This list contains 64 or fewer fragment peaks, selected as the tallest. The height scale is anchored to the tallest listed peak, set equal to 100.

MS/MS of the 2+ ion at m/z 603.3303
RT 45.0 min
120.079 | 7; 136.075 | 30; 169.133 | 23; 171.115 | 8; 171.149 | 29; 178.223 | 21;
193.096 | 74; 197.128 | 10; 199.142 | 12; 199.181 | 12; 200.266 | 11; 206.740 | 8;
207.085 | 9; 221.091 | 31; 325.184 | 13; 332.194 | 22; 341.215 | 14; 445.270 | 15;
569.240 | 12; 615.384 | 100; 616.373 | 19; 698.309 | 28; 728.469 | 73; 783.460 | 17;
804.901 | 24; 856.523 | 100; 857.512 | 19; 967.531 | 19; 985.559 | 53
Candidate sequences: {"GYEGAIGLIGQK": "99%"}
Calculated mass: 1204.6452 Da | Bond coverage: 6 of 11 | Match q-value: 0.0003
Peak annotations: imm(Y) (136.075), a2 (193.096), b2 (221.091), y3 (332.194), internal GLIG (341.215), y4 (445.270), y6 (615.384), y7 (728.469), y9 (856.523), y10 (985.559)

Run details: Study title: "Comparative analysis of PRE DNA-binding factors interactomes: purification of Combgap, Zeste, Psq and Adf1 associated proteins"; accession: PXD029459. Species sampled: Drosophila melanogaster. Conditions of this sample: strain: S2 cells; material: nuclear extract; extract: immunoprecipitation eluate. Protease: trypsin. Mass spectrometer: Orbitrap Fusion Lumos.